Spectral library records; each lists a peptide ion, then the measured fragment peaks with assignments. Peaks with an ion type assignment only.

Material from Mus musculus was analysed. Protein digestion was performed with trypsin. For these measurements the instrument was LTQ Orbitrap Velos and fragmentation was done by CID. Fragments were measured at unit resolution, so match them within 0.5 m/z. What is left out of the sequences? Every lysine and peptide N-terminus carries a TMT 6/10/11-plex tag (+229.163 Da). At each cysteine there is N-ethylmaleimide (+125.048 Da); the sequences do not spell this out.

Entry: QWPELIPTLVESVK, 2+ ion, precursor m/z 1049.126
(1739.9,26) <y13>
(1554.9,25) <y12 isotope>
(1553.8,62) <y12>
(1535.8,22) <b11>
(1307.9,20) <b9>
(1214.6,17) <y9>
(1102.7,27) <y8 isotope>
(1101.7,100) <y8>
(996.5,65) <b6>
(968.4,14) <a6>
(883.4,53) <b5>
(770.5,31) <b4>
(562.4,15) <y3>
(544.3,25) <b2>
(516.3,13) <a2>
(376.2,20) <y1>
(358.3,16) <b1 or y1-H2O>
Probability correct: 0.99